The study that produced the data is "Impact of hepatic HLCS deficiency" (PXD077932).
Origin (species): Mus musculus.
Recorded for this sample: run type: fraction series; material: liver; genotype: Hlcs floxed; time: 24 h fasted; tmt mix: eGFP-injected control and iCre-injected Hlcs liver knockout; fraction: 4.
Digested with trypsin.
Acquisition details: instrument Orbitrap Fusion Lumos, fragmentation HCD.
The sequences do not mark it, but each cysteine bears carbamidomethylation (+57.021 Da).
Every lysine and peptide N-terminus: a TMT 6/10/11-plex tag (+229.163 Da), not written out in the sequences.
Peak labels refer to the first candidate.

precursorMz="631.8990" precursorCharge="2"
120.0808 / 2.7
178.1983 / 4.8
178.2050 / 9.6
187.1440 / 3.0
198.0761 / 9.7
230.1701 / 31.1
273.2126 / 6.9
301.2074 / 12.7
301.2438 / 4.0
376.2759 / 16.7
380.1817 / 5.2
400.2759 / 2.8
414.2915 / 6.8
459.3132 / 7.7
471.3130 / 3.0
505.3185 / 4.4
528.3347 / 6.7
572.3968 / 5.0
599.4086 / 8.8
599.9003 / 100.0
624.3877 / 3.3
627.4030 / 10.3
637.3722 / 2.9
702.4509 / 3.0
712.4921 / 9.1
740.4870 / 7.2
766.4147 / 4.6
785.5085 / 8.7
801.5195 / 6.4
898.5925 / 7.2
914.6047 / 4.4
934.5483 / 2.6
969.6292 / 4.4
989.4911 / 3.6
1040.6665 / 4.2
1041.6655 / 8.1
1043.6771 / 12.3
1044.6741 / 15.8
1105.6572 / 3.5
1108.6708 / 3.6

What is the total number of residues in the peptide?
The peptide has 8 residues.

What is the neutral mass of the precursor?
Mass (neutral) 1261.783 Da, computed as (m/z − 1.00728) × 2.

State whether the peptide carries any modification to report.
Yes, specifically oxidation on M7.

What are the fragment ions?
230.1701 cleaved tag, 273.2126 a1, 301.2074 b1, 376.2759 y1, 414.2915 b2, 459.3132 y2-CH4SO, 471.3130 b3, 528.3347 b4, 572.3968 y3-CH4SO, 599.4086 a5, 599.9003 prec-CH4SO++, 627.4030 b5, 712.4921 a6, 740.4870 b6, 785.5085 y6-CH4SO, 898.5925 y7-CH4SO

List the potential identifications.
ALGGVIM(ox)K
Confidence in the match: very high

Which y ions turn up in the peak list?
y1.

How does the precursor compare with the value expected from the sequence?
m/z calculated: 631.8990. Resulting error: +0.1 ppm.

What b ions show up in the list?
b1, b2, b3, b4, b5 and b6.